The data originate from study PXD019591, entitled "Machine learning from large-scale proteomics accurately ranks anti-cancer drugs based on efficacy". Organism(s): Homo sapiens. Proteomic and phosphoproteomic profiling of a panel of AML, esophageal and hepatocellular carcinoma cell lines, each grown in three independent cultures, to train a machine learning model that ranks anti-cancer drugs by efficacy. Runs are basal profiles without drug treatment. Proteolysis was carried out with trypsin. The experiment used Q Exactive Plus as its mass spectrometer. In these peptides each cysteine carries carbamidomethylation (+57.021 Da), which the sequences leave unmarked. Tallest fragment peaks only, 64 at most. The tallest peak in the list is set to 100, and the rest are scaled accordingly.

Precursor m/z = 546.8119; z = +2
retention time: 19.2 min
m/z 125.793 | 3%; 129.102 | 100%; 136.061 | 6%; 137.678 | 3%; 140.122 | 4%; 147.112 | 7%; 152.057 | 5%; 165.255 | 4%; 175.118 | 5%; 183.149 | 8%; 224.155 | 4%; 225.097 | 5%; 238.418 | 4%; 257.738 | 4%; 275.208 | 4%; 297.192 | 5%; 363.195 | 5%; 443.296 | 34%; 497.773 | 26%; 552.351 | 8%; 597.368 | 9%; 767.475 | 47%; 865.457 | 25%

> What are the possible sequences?
KVAVAT(ph)PAKK
Confidence in the match: very high
Alternatives: none found

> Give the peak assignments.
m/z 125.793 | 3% [n/a]; 129.102 | 100% [y1-H2O]; 136.061 | 6% [n/a]; 137.678 | 3% [n/a]; 140.122 | 4% [n/a]; 147.112 | 7% [y1]; 152.057 | 5% [n/a]; 165.255 | 4% [n/a]; 175.118 | 5% [n/a]; 183.149 | 8% [n/a]; 224.155 | 4% [n/a]; 225.097 | 5% [n/a]; 238.418 | 4% [n/a]; 257.738 | 4% [n/a]; 275.208 | 4% [y2]; 297.192 | 5% [int. PAK]; 363.195 | 5% [n/a]; 443.296 | 34% [y4]; 497.773 | 26% [n/a]; 552.351 | 8% [b6-H3PO4]; 597.368 | 9% [y6-H3PO4]; 767.475 | 47% [y8-H3PO4]; 865.457 | 25% [y8]

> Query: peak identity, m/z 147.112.
mz=147.112; ion=y1; description=the last residue (K), charge 1+

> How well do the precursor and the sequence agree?
Calculation gives m/z 546.8125, hence an error of -1.1 ppm.

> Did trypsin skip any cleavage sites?
Cleavage was missed after K1 and K9, for a total of 2.

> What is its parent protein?
Nucleolin (NCL, P19338), residues 71 to 80.